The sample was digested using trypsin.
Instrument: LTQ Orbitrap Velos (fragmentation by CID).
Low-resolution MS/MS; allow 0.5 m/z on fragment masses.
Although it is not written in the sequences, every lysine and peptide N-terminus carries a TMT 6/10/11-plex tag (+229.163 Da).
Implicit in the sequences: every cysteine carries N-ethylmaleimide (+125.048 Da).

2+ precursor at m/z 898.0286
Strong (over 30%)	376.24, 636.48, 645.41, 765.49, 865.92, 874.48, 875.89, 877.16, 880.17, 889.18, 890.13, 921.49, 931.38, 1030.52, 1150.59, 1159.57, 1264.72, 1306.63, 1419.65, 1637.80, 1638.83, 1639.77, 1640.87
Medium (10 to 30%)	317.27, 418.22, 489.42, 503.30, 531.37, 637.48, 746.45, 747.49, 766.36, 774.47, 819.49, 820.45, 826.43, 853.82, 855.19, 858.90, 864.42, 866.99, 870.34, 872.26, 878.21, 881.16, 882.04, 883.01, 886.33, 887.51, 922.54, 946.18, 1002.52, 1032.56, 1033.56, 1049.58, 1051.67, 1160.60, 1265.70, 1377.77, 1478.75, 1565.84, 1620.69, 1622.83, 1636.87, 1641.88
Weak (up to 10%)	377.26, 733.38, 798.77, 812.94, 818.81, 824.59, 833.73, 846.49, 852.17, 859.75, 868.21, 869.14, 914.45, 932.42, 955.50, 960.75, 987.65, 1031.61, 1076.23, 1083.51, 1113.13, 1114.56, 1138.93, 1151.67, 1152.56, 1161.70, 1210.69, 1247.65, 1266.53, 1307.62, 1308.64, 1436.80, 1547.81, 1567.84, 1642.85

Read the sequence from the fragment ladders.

The 2+ precursor at m/z 898.0286 corresponds to a neutral mass of 1794.043 Da.

y-ion ladder, read starting at the C-terminus, from H2O plus a proton (19.018):
y1 376.24: +357.22 = K(+229.16)
y2 489.42: +113.18 = L/I
y3 636.48: +147.06 = F
y4 765.49: +129.01 = E
y5 864.42: +98.93 = V
y6 921.49: +57.07 = G
y7 1049.58: +128.09 = Q
y8 1150.59: +101.01 = T
y9 1264.72: +114.13 = N
y10 1377.77: +113.05 = L/I
y11 1478.75: +100.98 = T
The gap from the last y ion to the whole peptide (MH+) is 316.30, which corresponds to S with the terminal +229.16

Series: b; read from: N-terminus; start: a proton (1.007):
b1 317.27: +316.26 = S with the terminal +229.16
b2 418.22: +100.95 = T
b3 531.37: +113.15 = L/I
b4 645.41: +114.04 = N
b5 746.45: +101.04 = T
b6 874.48: +128.03 = Q
b7 931.38: +56.90 = G
b8 1030.52: +99.14 = V
b9 1159.57: +129.05 = E
b10 1306.63: +147.06 = F
b11 1419.65: +113.02 = L/I
Delta mass, final b ion to full peptide (MH+ minus water): 357.39 = K(+229.16)

The matching sequence is STLNTQGVEFLK, which has a calculated mass of 1794.029 Da. The ladders do not distinguish L from I.

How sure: 99%
Ions assigned:
* 376.24 = y1
* 489.42 = y2
* 636.48 = y3
* 765.49 = y4
* 864.42 = y5
* 921.49 = y6
* 1049.58 = y7
* 1150.59 = y8
* 1264.72 = y9
* 1377.77 = y10
* 1478.75 = y11
* 317.27 = b1
* 418.22 = b2
* 531.37 = b3
* 645.41 = b4
* 746.45 = b5
* 874.48 = b6
* 931.38 = b7
* 1030.52 = b8
* 1159.57 = b9
* 1306.63 = b10
* 1419.65 = b11
* 1032.56 = y7-NH3
* 1247.65 = y9-NH3
* 914.45 = b7-NH3
* 503.30 = a3
* 1002.52 = a8
* 846.49 = y5-H2O or a6
* 889.18 = prec-H2O++
* 377.26 = y1 M+1
* 637.48 = y3 M+1
* 747.49 = b5 M+1
* 766.36 = y4 M+1
* 922.54 = y6 M+1
* 932.42 = b7 M+1
* 1033.56 = y7-NH3 M+1
* 1151.67 = y8 M+1
* 1160.60 = b9 M+1
* 1265.70 = y9 M+1
* 1307.62 = b10 M+1